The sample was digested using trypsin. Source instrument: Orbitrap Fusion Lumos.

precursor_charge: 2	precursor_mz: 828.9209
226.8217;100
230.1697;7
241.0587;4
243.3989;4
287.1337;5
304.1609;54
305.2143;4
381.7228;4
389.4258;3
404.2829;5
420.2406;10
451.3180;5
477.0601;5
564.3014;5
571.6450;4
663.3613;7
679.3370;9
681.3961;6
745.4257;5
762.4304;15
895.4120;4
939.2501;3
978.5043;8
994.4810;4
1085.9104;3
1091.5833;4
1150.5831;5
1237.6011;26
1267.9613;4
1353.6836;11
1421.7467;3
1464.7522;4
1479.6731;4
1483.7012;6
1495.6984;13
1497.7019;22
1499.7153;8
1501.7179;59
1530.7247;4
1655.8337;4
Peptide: [+304.2071]-DSGVVSELFDER
Confidence: 0.99
Precursor mass error: -3.3 ppm; Matched intensity: 35%; Backbone bonds with an ion: 6 of 11; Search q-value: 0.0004; Residues the ladder does not order: S2-V4, S6-E7, F9-D10, E11-R12
Fragment matches:
226.8217;100 unknown
230.1697;7 unknown
241.0587;4 unknown
243.3989;4 unknown
287.1337;5 y2-NH3
304.1609;54 y2
305.2143;4 tag ion
381.7228;4 unknown
389.4258;3 unknown
404.2829;5 unknown
420.2406;10 b1
451.3180;5 unknown
477.0601;5 unknown
564.3014;5 unknown
571.6450;4 unknown
663.3613;7 b4
679.3370;9 y5
681.3961;6 unknown
745.4257;5 unknown
762.4304;15 b5
895.4120;4 y7
939.2501;3 unknown
978.5043;8 b7
994.4810;4 y8
1085.9104;3 unknown
1091.5833;4 b8
1150.5831;5 unknown
1237.6011;26 y11
1267.9613;4 unknown
1353.6836;11 b10
1421.7467;3 unknown
1464.7522;4 unknown
1479.6731;4 unknown
1483.7012;6 unknown
1495.6984;13 unknown
1497.7019;22 unknown
1499.7153;8 unknown
1501.7179;59 unknown
1530.7247;4 unknown
1655.8337;4 unknown